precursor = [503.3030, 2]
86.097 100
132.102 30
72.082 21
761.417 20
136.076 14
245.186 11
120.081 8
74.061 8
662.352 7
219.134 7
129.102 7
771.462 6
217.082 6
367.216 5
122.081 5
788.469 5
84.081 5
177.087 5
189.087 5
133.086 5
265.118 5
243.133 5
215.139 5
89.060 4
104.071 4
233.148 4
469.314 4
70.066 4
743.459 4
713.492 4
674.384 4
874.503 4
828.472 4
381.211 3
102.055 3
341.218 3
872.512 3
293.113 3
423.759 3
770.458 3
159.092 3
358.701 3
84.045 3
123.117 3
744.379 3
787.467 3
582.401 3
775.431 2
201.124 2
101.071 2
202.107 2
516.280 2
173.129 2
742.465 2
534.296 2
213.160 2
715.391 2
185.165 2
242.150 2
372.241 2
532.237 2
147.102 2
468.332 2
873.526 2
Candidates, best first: {"YEKLQVLL": 0.98}
Calculated mass: 1004.5906 Da
Mass error: +0.8 ppm
Share of listed intensity explained: 61%
Backbone bonds with an ion: 5 of 7
From protein: Cytoplasmic dynein 1 heavy chain 1 (DYNC1H1, Q14204)
Location: 427-434
Taxon: Homo sapiens
Explained peaks:
| m/z | ion |
|---|---|
| 72.082 | immonium V |
| 84.045 | immonium E-H2O |
| 84.081 | immonium K-NH3 |
| 86.097 | immonium L/I |
| 101.071 | immonium Q |
| 102.055 | immonium E |
| 132.102 | y1 |
| 136.076 | immonium Y |
| 185.165 | internal VL-CO |
| 213.160 | internal VL |
| 242.150 | internal LQ |
| 245.186 | y2 |
| 265.118 | a2 |
| 293.113 | b2 |
| 341.218 | internal LQV |
| 381.211 | b6++ |
| 469.314 | internal KLQV |
| 516.280 | b4-H2O |
| 534.296 | b4 |
| 662.352 | b5 |
| 713.492 | y6 |
| 761.417 | b6 |
| 874.503 | b7 |

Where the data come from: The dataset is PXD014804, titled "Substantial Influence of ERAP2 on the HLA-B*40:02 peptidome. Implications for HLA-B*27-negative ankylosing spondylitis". Species sampled: Homo sapiens. The sample: strain: HMy2.C1R transfected with HLA-B*40:02; material: B lymphoblastoid cells; extract: HLA class I-bound peptides (W6/32 immunoaffinity, acid elution). The peptides were not produced by a protease digestion step. Peptides were fragmented with HCD and the spectra were recorded on Q Exactive.